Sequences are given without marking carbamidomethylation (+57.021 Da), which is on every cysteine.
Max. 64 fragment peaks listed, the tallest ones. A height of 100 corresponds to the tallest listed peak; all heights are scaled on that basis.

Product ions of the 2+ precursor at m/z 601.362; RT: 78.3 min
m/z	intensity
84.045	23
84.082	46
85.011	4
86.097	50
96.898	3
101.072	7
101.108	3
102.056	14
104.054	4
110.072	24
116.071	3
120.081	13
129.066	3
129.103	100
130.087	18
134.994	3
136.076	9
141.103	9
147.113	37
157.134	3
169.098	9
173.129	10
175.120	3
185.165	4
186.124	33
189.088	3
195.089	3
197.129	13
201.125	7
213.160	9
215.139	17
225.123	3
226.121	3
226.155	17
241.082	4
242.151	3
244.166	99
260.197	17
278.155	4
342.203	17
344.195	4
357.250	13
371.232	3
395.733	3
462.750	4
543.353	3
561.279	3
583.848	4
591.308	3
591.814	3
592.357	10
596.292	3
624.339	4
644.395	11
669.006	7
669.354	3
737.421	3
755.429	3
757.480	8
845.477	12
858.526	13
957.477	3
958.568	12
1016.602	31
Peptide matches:
1. GKGTTITSVLPK: 0.99
Modified residues: none
Elemental formula: C53H96N14O17
Monoisotopic mass: 1200.7078 Da
Bond coverage: 8 of 11
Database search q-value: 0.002
Residues whose order the peaks leave open: G1-K2, G3-T4, S8-V9
Matched peaks:
129.103,y1-H2O
244.166,y2
86.097,imm. L/I
84.082,imm. K-NH3
147.113,y1
186.124,b2
1016.602,y10
130.087,y1-NH3
215.139,internal TI
226.155,y2-H2O
197.129,internal TI-H2O
858.526,y8
357.250,y3
958.568,b10
845.477,b9
644.395,y6
592.357,parent-H2O++
213.160,internal VL
169.098,b2-NH3
757.480,y7
185.165,internal VL-CO
344.195,b4
543.353,y5
189.088,internal TS
226.121,b3-NH3
101.108,imm. K

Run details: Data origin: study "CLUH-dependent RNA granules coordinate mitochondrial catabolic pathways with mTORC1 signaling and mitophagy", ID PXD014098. Species: Mus musculus. Sample details: material: primary hepatocytes; genotype: liver-specific Cluh knockout. Digested with trypsin. For these measurements the instrument was Q Exactive and fragmentation was done by HCD.